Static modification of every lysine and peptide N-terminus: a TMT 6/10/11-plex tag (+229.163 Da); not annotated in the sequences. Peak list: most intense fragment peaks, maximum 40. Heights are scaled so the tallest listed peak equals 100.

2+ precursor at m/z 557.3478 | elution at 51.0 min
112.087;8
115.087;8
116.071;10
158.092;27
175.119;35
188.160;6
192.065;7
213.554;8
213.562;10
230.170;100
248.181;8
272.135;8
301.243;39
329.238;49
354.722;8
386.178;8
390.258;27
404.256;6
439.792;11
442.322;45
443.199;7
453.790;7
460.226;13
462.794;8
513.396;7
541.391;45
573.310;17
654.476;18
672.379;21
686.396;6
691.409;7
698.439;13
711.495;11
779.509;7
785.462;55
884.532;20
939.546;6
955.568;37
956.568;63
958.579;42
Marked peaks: 175.12 (y1+); 460.23 (y5+); 573.31 (y6+); 672.38 (y7+); 785.46 (y8+); 329.24 (b1+); 442.32 (b2+); 541.39 (b3+); 654.48 (b4+); 711.50 (b5+); 158.09 (y1-NH3+); 272.14 (y3-NH3+); 386.18 (y4-NH3+); 443.20 (y5-NH3+); 301.24 (a1+); 513.40 (a3+); 112.09 (Imm-R-NH3); 230.17 (tag ion)
Candidates, best first:
  VLVIGNGGR [0.99]
Formula: C46[13C]4H89N14[15N]O13; Theoretical neutral mass: 1112.6869 Da; Precursor error: -5.2 ppm; Backbone bonds with an ion: 6 of 8; Organism: Equus caballus

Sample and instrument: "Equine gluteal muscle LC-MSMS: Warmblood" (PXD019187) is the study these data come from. The sample originates from Equus caballus. Conditions of this sample: strain: Warmblood; material: gluteus medius muscle; mixed groups: myofibrillar myopathy and control horses in one TMT10 set; extract: RIPA buffer protein extract, tryptic peptides. Enzyme: trypsin. Instrument of acquisition: Q Exactive HF.